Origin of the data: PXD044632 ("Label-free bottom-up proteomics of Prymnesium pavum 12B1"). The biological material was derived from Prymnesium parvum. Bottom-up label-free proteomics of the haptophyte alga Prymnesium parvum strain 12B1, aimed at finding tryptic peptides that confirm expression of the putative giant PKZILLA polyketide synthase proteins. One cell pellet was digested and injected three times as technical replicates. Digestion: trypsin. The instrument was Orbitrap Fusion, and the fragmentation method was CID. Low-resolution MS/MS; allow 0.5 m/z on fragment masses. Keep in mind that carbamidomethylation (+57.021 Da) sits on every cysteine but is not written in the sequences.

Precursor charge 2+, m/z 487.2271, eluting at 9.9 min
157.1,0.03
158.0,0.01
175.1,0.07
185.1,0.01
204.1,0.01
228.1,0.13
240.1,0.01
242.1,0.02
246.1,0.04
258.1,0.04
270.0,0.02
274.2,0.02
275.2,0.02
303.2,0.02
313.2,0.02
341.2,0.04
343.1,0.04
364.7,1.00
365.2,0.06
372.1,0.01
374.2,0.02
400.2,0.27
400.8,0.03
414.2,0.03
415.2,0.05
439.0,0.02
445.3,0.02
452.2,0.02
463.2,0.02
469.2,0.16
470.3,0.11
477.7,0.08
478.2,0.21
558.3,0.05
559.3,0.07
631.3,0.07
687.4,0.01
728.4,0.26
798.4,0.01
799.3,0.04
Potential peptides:
1. SSAPPACAGR: confident, 99%
Formula: C38H64N14O14S
Calculated mass: 972.4447 Da
Precursor mass error: -5.2 ppm
Protein: 4-hydroxy-3-methylbut-2-en-1-yl diphosphate synthase (ferredoxin), chloroplastic (AB1Y20_000361, A0AB34K8B9)
Precursor neutral mass: 972.440 Da
Fragment annotation: b3-H2O 228.1, b3 246.1, y3 303.2, b4 343.1, y7 2+ 364.7, y8 2+ 400.2, y4 463.2, prec-H2O 2+ 478.2, y6 631.3, y7 728.4